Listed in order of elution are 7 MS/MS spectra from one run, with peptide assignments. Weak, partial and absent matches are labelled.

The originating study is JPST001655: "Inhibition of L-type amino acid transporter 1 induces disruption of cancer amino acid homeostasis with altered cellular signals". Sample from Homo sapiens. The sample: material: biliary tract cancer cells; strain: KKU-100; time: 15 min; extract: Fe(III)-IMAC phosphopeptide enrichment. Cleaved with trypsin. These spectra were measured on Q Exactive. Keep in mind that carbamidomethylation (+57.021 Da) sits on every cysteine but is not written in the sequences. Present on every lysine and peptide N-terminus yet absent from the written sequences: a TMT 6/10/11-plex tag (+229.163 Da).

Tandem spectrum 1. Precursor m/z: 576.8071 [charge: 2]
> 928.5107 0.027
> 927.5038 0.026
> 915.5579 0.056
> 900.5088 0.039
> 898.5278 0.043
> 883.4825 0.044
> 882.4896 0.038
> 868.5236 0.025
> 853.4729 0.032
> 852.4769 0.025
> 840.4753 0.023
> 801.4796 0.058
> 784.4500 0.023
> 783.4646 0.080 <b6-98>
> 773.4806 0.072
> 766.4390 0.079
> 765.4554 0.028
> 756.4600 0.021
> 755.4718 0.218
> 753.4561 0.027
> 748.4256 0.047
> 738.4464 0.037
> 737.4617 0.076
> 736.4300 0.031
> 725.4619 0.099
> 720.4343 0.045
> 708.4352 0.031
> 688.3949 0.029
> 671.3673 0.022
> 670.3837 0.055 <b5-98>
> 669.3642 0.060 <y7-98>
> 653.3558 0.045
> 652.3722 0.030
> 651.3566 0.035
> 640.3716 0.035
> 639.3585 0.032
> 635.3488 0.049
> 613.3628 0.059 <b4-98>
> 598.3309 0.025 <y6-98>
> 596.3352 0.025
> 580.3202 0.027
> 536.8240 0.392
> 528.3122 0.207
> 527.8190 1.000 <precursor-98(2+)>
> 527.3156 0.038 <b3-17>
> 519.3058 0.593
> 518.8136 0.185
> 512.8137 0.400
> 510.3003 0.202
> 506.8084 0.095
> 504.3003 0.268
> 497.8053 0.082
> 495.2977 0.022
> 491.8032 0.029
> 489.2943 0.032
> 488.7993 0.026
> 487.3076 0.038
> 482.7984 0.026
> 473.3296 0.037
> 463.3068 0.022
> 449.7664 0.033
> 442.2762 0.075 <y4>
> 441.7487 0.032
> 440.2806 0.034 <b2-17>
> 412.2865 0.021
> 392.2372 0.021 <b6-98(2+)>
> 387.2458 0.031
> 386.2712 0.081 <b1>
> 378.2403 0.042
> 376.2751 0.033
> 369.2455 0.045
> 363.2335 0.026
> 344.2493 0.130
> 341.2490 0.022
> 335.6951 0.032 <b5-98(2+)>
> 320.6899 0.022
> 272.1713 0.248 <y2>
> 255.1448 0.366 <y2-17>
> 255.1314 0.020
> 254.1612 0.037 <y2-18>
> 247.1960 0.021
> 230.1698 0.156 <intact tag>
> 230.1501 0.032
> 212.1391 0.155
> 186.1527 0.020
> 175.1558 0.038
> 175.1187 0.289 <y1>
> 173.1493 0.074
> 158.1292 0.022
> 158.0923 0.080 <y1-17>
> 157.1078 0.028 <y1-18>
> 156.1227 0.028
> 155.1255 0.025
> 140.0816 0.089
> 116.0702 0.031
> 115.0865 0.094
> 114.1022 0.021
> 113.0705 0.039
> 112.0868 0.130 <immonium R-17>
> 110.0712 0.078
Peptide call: RASS[+79.9663]GLPR (0.85); or RAS[+79.9663]SGLPR (0.10)
Mods: phosphorylation on S4; Elemental formula: C42[13C]4H83N15[15N]O16P; Intensity explained: 35%; Protein match: Stomatin-like protein 2, mitochondrial (STOML2, Q9UJZ1); Position in protein: 27-34

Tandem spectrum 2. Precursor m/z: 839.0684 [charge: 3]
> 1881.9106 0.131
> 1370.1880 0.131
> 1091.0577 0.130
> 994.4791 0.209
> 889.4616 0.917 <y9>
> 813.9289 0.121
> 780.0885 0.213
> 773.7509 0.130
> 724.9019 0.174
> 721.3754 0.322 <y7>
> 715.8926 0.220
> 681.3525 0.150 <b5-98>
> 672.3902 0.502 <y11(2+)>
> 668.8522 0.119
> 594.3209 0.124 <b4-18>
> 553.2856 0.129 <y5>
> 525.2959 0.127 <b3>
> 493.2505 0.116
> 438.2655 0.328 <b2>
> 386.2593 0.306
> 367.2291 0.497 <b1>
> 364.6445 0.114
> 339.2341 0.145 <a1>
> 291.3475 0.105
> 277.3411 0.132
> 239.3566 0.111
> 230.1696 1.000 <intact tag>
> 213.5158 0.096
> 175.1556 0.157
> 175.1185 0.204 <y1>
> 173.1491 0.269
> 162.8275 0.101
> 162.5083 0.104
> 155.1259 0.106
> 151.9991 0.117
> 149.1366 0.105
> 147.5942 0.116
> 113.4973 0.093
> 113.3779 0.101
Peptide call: HASSS[+79.9663]PES[+79.9663]PKPAPAPGSHR (0.75); or HASS[+79.9663]SPES[+79.9663]PKPAPAPGSHR (0.20)
Protein match: Serine/arginine repetitive matrix protein 2 (SRRM2, Q9UQ35); Position in protein: 433-451

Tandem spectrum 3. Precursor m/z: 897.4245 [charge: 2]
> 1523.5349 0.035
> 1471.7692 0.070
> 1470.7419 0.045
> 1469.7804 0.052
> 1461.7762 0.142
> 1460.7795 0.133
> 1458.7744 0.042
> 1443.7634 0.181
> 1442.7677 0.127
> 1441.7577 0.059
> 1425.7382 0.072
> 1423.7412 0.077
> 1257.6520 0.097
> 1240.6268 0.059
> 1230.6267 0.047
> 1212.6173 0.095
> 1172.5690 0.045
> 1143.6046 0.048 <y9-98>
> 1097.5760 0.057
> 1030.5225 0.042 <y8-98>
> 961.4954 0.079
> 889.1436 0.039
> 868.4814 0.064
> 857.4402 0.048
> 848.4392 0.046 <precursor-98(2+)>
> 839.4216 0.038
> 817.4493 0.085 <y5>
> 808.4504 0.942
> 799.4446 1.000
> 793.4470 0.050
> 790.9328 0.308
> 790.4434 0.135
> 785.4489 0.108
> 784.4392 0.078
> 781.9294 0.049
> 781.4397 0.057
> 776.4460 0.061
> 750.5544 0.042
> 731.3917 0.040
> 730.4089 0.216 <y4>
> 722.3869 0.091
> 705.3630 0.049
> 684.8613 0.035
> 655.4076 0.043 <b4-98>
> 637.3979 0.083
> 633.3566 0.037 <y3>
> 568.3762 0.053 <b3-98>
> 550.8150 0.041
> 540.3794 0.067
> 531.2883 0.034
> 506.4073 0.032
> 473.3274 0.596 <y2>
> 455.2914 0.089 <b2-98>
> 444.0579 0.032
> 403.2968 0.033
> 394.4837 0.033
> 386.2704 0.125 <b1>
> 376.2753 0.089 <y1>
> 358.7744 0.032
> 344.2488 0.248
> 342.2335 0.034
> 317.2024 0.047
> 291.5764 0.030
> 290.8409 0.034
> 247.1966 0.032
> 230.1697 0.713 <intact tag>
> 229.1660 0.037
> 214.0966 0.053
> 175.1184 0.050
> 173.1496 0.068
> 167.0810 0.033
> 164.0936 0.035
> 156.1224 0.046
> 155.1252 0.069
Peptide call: RS[+79.9663]LSGS[+79.9663]SPCPK (0.55); or RS[+79.9663]LS[+79.9663]GSSPCPK (0.35); or RS[+79.9663]LSGSS[+79.9663]PCPK (0.05)
Protein match: Serine/arginine repetitive matrix protein 2 (SRRM2, Q9UQ35); Position in protein: 777-787

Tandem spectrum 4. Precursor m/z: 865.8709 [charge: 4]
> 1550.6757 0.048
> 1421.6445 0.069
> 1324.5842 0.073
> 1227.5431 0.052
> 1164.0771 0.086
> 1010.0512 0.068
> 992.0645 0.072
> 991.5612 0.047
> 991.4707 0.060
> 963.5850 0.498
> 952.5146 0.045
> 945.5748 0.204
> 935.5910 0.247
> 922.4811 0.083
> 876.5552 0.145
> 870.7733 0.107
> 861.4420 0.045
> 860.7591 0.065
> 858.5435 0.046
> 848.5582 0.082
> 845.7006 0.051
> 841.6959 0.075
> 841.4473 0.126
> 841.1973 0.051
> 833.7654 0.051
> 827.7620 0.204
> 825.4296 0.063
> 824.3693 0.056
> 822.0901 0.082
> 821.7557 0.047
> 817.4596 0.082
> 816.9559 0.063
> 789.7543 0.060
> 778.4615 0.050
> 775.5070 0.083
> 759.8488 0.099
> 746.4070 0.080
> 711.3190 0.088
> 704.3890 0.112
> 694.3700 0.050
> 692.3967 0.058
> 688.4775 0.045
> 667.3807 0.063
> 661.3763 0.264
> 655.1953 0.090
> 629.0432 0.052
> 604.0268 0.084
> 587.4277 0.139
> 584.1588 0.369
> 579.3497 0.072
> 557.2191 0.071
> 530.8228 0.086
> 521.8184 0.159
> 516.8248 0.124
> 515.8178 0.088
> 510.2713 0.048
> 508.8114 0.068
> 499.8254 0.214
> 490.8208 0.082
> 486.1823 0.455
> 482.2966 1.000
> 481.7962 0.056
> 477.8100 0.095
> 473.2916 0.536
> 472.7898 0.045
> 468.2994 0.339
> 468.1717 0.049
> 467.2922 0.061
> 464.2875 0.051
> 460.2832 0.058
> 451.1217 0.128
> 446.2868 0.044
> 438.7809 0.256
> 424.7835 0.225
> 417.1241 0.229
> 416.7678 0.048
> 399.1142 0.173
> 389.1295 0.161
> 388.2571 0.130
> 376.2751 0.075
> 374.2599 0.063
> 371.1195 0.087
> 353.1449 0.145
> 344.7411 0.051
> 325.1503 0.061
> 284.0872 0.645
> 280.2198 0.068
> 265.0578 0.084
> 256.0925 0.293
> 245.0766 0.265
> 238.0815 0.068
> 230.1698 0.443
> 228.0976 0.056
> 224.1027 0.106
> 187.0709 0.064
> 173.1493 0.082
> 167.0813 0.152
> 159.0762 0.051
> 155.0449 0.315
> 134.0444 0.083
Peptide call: no confident match

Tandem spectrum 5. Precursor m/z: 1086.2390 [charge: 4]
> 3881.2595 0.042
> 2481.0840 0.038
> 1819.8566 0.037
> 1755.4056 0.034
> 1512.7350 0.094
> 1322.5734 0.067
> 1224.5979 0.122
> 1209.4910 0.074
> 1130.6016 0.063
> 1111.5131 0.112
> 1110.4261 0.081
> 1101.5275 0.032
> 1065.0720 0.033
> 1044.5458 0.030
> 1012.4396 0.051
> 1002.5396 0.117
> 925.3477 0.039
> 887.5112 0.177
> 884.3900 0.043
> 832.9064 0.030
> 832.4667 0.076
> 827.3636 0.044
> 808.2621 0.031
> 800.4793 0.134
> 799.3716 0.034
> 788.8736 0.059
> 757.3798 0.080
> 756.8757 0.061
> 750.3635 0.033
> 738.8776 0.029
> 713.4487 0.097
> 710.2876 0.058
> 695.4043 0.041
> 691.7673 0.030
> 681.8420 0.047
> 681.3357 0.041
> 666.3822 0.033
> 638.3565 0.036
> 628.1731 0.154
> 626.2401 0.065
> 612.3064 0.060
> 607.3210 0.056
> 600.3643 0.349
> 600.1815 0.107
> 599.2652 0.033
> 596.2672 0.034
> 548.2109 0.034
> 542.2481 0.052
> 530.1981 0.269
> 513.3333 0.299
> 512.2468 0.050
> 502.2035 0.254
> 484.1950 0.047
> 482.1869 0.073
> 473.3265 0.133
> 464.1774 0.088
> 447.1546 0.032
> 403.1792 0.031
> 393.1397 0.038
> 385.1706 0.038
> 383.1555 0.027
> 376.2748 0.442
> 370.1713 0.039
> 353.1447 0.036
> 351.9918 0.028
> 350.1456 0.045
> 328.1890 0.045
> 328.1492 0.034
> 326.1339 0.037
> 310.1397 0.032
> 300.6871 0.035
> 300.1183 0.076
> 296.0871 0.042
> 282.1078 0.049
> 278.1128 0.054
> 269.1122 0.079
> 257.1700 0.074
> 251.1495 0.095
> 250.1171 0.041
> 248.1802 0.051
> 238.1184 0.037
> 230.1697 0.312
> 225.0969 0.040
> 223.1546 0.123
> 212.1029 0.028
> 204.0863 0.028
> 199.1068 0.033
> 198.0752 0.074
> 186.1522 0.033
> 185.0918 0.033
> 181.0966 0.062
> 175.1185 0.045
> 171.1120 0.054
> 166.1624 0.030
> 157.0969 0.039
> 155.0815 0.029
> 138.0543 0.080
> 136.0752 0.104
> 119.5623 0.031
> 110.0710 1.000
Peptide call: not identified

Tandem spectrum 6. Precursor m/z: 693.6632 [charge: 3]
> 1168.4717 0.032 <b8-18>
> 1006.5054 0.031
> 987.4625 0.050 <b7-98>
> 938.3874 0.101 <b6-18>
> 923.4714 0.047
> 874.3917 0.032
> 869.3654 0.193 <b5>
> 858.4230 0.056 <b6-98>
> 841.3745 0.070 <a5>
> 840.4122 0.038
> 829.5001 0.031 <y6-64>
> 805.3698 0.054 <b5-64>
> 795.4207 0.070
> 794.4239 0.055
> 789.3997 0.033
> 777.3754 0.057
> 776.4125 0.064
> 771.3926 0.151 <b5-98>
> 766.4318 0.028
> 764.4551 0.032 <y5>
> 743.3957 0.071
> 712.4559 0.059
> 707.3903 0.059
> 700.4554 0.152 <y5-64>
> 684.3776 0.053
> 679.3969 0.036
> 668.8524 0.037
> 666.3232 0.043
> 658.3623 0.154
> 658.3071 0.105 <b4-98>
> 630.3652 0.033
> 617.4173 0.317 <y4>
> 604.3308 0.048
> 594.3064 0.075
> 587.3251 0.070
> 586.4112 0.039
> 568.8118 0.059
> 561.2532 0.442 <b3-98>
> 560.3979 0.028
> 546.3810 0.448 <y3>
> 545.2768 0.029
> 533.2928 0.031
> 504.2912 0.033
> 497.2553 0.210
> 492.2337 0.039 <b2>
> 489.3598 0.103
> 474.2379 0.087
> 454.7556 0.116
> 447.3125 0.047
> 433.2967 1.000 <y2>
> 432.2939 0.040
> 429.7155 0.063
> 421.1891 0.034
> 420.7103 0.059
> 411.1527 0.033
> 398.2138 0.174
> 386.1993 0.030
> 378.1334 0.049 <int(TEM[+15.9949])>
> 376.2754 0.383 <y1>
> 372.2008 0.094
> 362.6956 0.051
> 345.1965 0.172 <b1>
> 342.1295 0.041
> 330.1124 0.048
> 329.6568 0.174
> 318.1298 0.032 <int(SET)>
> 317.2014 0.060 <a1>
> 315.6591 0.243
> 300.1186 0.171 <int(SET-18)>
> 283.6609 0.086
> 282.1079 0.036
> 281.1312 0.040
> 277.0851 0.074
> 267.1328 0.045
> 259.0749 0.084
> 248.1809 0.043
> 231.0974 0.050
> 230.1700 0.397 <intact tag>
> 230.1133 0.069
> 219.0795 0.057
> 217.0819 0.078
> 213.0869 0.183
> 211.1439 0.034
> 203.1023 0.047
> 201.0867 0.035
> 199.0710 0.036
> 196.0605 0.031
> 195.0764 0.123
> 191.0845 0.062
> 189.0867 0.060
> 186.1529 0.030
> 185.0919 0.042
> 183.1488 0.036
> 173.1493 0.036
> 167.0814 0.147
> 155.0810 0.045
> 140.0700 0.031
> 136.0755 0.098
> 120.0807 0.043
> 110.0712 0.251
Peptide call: DM[+15.9949]S[+79.9663]PLSETEM[+15.9949]ALGK (0.99)
Mods: oxidation on M2, phosphorylation on S3 and oxidation on M10; Elemental formula: C78[13C]8H146N17[15N]2O33PS2; Intensity explained: 47%; Protein match: Microtubule-associated protein 4 (MAP4, P27816); Position in protein: 505-518

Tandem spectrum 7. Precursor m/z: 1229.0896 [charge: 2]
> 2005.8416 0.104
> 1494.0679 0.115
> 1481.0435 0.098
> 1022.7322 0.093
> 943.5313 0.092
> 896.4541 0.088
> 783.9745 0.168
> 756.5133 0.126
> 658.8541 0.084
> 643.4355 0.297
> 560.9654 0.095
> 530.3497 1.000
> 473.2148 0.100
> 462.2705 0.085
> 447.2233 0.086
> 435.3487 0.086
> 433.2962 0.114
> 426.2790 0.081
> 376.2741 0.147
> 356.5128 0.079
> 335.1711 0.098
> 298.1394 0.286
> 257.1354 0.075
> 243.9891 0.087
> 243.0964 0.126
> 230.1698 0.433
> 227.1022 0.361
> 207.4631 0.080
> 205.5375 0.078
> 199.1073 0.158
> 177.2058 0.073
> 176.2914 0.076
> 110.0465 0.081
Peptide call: unidentified